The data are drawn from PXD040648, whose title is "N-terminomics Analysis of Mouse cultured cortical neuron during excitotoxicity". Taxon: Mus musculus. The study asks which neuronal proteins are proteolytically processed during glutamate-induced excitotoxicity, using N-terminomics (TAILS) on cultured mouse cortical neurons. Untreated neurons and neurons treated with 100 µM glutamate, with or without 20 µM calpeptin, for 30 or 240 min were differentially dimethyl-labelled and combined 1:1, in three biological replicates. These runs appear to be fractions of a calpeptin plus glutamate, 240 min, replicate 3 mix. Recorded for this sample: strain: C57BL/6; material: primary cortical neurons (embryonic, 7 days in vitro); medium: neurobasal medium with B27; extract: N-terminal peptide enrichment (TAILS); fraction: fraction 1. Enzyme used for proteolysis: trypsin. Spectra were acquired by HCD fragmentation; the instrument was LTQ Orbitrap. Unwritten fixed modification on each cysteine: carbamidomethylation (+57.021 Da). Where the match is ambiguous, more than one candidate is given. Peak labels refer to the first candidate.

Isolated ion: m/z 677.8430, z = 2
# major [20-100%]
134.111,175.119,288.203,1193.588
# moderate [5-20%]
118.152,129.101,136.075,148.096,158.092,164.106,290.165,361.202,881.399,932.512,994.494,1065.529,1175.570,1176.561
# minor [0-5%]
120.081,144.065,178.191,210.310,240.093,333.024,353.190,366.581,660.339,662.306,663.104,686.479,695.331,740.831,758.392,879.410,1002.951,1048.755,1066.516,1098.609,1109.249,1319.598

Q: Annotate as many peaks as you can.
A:
134.111  a1
136.075  Imm-Y
158.092  y1-NH3
175.119  y1
288.203  y2
290.165  b2
361.202  b3
660.339  b6
695.331  y5
881.399  y7
994.494  y8
1065.529  y9
1175.570  y10-H2O
1176.561  y10-NH3
1193.588  y10

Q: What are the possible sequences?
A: [Dimethyl:2H(4)]-EQAIGEYEDLR
Posterior probability: 90%

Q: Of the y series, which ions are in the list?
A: y1, y2, y5, y7, y8, y9 and y10.

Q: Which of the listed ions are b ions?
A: b2, b3 and b6.

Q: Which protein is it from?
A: Shootin-1 (Shtn1, Q8K2Q9), residues 18 to 28.

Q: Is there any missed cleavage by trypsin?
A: It has none.